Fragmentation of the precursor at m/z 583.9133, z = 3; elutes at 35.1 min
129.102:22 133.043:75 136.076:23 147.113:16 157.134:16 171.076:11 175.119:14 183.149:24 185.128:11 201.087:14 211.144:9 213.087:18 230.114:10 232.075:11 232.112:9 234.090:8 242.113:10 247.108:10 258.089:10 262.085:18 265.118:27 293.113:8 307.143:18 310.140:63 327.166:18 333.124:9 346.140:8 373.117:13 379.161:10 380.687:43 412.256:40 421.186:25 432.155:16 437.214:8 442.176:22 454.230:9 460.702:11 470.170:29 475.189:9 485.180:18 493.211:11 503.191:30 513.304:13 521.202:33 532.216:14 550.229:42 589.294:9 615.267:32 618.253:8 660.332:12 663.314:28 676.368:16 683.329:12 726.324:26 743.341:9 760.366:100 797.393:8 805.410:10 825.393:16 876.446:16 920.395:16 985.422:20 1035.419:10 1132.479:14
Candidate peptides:
- C(+57.02)TSTAPPDC(+57.02)PIENC(+57.02)K [99%]
Chemical formula: C69H112N20O27S3
Cleavages seen: 11 of 14
From protein: VSP with INR (GL50803_0014586, A0A644F893)
Measured neutral mass: 1748.718 Da
Residues whose order the peaks leave open: C1-T2, S3-A5
Fragment annotation:
mz,ion
147.113,y1 +K
307.143,y2 +C(+57.02)
421.186,y3 +N
550.229,y4 +E
663.314,y5 +I
760.366,y6 +P
380.687,y6(2+)
920.395,y7 +C(+57.02)
460.702,y7(2+)
1035.419,y8 +D
1132.479,y9 +P
615.267,y10(2+) +P
262.085,b2 +C(+57.02)T
521.202,b5 +STA
618.253,b6 +P
129.102,y1-H2O
532.216,y4-H2O
743.341,y6-NH3
432.155,b4-H2O
503.191,b5-H2O
133.043,a1
234.090,a2
493.211,a5
183.149,internal-PI-CO
211.144,internal-PI
213.087,internal-PD
258.089,internal-C(+57.02)P
310.140,internal-PPD
373.117,internal-PDC(+57.02)
454.230,internal-PIEN
470.170,internal-PPDC(+57.02)

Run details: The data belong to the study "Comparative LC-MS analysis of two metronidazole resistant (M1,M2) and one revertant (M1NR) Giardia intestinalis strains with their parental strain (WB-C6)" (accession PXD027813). Organism: Giardia lamblia ATCC 50803. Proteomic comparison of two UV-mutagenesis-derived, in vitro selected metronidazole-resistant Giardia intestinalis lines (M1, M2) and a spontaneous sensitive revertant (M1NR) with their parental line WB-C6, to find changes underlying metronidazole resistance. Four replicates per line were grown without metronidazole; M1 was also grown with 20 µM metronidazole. Conditions of this sample: material: trophozoite cells; medium: TYI-S-33; strain: WB-C6; genotype: parental, metronidazole sensitive. Digestion of the proteins employed trypsin. Acquisition details: instrument Q Exactive Plus, fragmentation HCD.